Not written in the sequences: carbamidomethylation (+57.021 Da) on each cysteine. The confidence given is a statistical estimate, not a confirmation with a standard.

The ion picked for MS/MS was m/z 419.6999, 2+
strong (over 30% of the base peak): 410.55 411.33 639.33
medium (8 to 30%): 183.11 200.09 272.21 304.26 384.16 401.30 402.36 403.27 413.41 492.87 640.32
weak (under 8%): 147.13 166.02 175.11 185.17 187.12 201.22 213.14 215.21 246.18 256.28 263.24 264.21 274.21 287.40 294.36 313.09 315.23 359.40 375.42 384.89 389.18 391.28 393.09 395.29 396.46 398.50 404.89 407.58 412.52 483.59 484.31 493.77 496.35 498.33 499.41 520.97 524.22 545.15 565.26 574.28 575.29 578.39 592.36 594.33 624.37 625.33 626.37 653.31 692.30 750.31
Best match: AQDETFK
Chance of being right: 0.99
Other contenders: n/a
Precursor error: -1.9 ppm | Explained intensity: 42% | Bonds covered: 6 of 6 | Precursor neutral mass: 837.385 Da
Annotation:
* 147.13 = y1+
* 183.11 = b2-NH3+
* 200.09 = b2+
* 294.36 = y2+
* 315.23 = b3+
* 384.16 = y6++
* 395.29 = y3+
* 410.55 = parent-H2O++
* 524.22 = y4+
* 639.33 = y5+
* 640.32 = y5+ isotope
* 692.30 = b6+
* 750.31 = y6-NH3+

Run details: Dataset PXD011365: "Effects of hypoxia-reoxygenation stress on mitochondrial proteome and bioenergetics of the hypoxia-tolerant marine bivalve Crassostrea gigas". Origin (species): Magallana gigas. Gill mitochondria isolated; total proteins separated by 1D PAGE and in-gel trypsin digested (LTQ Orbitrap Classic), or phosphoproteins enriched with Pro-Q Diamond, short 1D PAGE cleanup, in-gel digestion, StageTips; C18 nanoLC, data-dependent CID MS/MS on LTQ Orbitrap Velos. Sample details: material: gill mitochondria; extract: phosphoprotein-enriched mitochondrial proteins. Protein cleavage by trypsin. The fragment scans are low resolution (about ±0.5 m/z).